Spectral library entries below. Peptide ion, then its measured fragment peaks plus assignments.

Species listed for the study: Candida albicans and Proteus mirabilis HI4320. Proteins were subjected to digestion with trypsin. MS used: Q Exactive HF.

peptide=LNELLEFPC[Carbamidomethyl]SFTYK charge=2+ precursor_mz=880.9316
120.081 14 imm F
129.103 24 y1-H2O
136.076 13 imm Y
147.113 10 y1
173.128 42
175.119 16
183.113 24
187.145 8
197.128 24
199.180 15
200.139 13 a2
201.124 42
211.108 27 b2-NH3
215.139 33
216.099 8
226.083 10
227.176 15
228.134 81 b2
230.095 9
243.133 27
244.093 35
254.113 7
258.090 29
284.159 8
296.196 8
310.175 11 y2
310.213 10
312.156 10
314.207 14
327.113 10 PC[Carbamidomethyl]S-H2O internal
339.167 14 b3-H2O
340.149 31 b3-NH3
341.147 12
345.123 19 PC[Carbamidomethyl]S internal
356.218 9 ELL internal
357.177 100 b3
379.236 10
397.247 27
407.229 8
411.225 24 y3
412.181 11
415.255 16
425.240 23
453.235 11 b4-NH3
464.197 9
470.261 13 b4
474.178 14
480.255 24
492.192 13 FPC[Carbamidomethyl]S internal
497.283 42
558.294 18 y4
575.229 24
593.237 10 PC[Carbamidomethyl]SFT internal
645.325 18 y5
707.423 26
708.426 33
902.406 74 y7
1006.590 8
1049.476 23 y8
1178.524 8 y9
1231.679 33
1232.682 73
1291.604 10 y10
1446.805 8
Probability correct: 0.99

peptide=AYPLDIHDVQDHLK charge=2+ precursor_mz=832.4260
120.080 12
127.875 7
129.102 15 y1-H2O
130.086 12 y1-NH3
136.075 69 imm Y
147.112 13 y1
159.091 7
179.253 7
183.149 38 PL-CO internal
207.113 52 a2
211.143 20 PL internal
221.457 7
251.149 25 IH internal
253.091 13 HD internal
260.195 14 y2
302.795 14
326.170 100 PLD internal
366.174 8 DIH internal
397.254 18 y3
411.259 16
494.277 7
567.249 8
576.310 13 PLDIH internal
595.240 13
640.337 8 y5
691.340 15 PLDIHD internal
708.333 11
732.302 8
739.412 10 y6
790.394 10
823.350 8
854.438 26 y7
991.486 27 y8
1033.485 14
1104.571 12 y9
1219.600 12 y10
Probability correct: 0.99

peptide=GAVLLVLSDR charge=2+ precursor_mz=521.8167
120.081 43
122.896 8
129.066 11 b2
129.102 24
129.331 10
136.076 25
147.113 15
158.092 10 y1-NH3
169.134 12
173.129 20
175.119 100 y1
183.113 29
185.165 36 VL-CO internal
196.145 17
197.129 25
199.180 17 LL-CO internal
213.160 18 VL internal
216.179 26
227.176 21 LL internal
228.134 68 b3
242.150 20
251.152 11
284.197 12 AVL internal
296.197 13
313.225 11 a4
326.243 13 VLL internal
341.220 17 b4
360.151 15 y3-NH3
367.092 9
377.177 23 y3
409.284 10
490.263 39 y4
496.827 9
589.330 53 y5
632.366 10
689.391 27
702.416 84 y6
735.129 9
802.473 24
815.507 41 y7
Probability correct: 0.99

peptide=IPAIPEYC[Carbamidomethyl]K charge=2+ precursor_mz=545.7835
120.081 47
124.040 16
129.103 39 y1-H2O
130.064 4
130.086 23 y1-NH3
131.081 9
133.043 6 imm C(cam)
136.076 90 imm Y
141.102 44
143.118 5
147.113 30 y1
157.134 6
158.092 8
159.077 5
162.091 4
169.082 6
169.097 100
173.128 6
175.119 23
178.133 4
181.097 7
183.149 16 a2
187.144 5
188.037 5
199.107 8
199.180 4
201.123 7
204.134 12
205.063 8
211.144 22 b2
215.115 4
223.108 20
223.155 5
227.103 22
233.166 4
240.134 6
243.109 9
260.197 11
282.181 34 b3
288.203 5
289.133 6 y2-H2O
304.129 5
307.144 29 y2
314.182 11
324.102 10
364.117 7
367.269 7
390.164 14 PEY internal
407.263 6
447.187 6
470.207 33 y3
503.248 4 IPEY internal
522.205 5
529.345 8
550.194 7 PEYC[Carbamidomethyl] internal
599.251 7 y4
696.301 91 y5
706.377 14
741.426 6
770.373 12
773.382 6
809.381 12 y6
869.437 6
880.430 7 y7
Probability correct: 0.99

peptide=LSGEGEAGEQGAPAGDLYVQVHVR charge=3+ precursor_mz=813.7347
120.081 36
129.102 20
136.076 73 imm Y
141.104 13 AP-CO internal
159.076 19 GE-CO internal
169.098 31 AP internal
173.129 29 a2
175.118 59 y1
183.113 31 b2-H2O
187.071 63 GE internal
201.123 21 b2
226.119 21 GAP internal
228.134 13 VQ internal
235.118 29
240.098 25 EQ-H2O internal
240.134 23 b3-H2O
244.094 23 GEG internal
258.108 35 EQ internal
273.120 13
274.101 12 SGE internal
274.188 22 y2
280.092 14
297.120 13 GEQ-H2O internal
297.155 16 GAPA internal
304.129 25
315.129 20 GEQ internal
315.168 14
322.141 19
323.141 25
341.146 100 PAGD internal
355.123 16
359.187 14
368.151 13
372.144 13
375.204 14
387.190 13 b4
394.222 12 y3-NH3
408.155 12
411.248 54 y3
426.237 12
454.229 13 PAGDL internal
460.289 19
510.317 38 y4
555.238 16 b6-H2O
573.257 18 b6
617.281 15
621.343 12 y5-NH3
627.302 13
638.372 53 y5
737.441 82 y6
835.379 14
900.508 73 y7
932.456 21
971.484 20
996.456 34
1013.588 29 y8
1185.636 32 y10
1204.584 25
1205.591 27
1206.578 16
1256.686 22 y11
1290.244 12
1353.723 65 y12
1481.801 19 y14
Probability correct: 0.99